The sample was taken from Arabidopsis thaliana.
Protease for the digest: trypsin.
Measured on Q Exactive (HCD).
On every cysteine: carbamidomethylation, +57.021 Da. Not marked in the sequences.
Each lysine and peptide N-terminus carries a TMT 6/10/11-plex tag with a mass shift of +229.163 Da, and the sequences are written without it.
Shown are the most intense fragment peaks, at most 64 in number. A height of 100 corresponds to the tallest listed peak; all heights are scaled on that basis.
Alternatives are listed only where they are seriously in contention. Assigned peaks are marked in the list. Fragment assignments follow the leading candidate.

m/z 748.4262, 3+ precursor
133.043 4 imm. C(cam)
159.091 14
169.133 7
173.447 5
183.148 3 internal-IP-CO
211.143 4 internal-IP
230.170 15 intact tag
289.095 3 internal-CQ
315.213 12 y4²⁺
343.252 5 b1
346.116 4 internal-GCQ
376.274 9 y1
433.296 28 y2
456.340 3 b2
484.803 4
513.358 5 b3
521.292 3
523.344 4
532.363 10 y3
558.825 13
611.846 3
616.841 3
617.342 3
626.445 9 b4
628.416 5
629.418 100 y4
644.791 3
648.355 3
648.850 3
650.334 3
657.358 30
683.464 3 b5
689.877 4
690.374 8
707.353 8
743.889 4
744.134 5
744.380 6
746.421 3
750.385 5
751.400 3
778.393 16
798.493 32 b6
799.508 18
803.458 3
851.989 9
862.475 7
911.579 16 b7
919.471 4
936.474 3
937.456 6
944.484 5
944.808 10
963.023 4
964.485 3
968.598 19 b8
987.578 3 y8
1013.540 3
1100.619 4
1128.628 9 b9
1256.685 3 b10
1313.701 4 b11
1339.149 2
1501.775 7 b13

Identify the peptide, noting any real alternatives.
ILGLGDLGCQGMGIPVGK 99%

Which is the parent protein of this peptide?
NADP-dependent malic enzyme 1 (NADP-ME1, O82191), residues 183 to 200 (other genes whose proteins hold it: 8).

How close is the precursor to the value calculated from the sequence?
The expected m/z is 748.4267, making the error -0.7 ppm.

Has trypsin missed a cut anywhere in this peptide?
It has none.

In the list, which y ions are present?
y1, y2, y3, y4 and y8.